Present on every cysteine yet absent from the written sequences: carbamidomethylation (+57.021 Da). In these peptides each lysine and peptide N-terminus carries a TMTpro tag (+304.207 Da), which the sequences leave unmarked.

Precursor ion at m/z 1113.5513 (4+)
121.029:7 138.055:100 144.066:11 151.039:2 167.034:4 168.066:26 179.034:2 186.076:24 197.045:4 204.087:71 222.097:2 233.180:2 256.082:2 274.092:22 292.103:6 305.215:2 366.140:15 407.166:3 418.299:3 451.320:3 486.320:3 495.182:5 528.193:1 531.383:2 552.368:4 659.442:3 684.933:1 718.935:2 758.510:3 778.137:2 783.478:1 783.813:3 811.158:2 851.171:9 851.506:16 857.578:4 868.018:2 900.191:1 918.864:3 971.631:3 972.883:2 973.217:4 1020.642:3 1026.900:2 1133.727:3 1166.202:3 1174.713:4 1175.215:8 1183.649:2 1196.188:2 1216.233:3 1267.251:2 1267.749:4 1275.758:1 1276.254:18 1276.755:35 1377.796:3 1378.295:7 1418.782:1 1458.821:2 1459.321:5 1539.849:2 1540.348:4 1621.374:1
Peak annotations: no ion series assigned
Best match: no peptide assigned

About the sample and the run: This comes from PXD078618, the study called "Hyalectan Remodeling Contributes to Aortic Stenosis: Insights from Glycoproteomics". The sample analysed here came from Homo sapiens. Recorded for this sample: material: aortic valve leaflet; extract: guanidine HCl extract, glycopeptide enriched (HILIC-Z); multiplexed groups: control valve, noncalcified and calcified regions of diseased valve, pooled reference. The protein sample was treated with trypsin for digestion. Fragmentation by HCD; spectra measured on Orbitrap Ascend.